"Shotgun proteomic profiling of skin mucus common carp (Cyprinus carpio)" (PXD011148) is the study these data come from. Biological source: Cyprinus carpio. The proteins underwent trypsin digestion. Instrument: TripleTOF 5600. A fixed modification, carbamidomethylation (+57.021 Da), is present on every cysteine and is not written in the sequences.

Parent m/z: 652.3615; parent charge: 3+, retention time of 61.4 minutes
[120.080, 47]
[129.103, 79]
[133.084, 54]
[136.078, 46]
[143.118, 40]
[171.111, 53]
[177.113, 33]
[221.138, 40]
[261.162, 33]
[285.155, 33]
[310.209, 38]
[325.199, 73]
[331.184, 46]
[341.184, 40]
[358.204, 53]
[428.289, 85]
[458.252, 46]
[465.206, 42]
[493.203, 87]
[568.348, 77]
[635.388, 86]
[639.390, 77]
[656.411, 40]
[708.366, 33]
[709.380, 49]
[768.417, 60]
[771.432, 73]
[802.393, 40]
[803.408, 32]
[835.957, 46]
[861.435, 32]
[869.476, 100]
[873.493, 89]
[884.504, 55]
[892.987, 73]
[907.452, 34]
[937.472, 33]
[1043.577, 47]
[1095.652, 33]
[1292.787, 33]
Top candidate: NGLSEIKTEVIDVEPIAK (confidence 90%)
PTMs: none
Mass error: +0.2 ppm
Cleavages seen: 5 of 17
Observed mass: 1954.063 Da
Ion assignments:
- 869.476: b16^2
- 428.289: y4
- 129.103: y1-18
- 771.432: y7
- 884.504: y8
- 835.957: y15^2
- 285.155: b3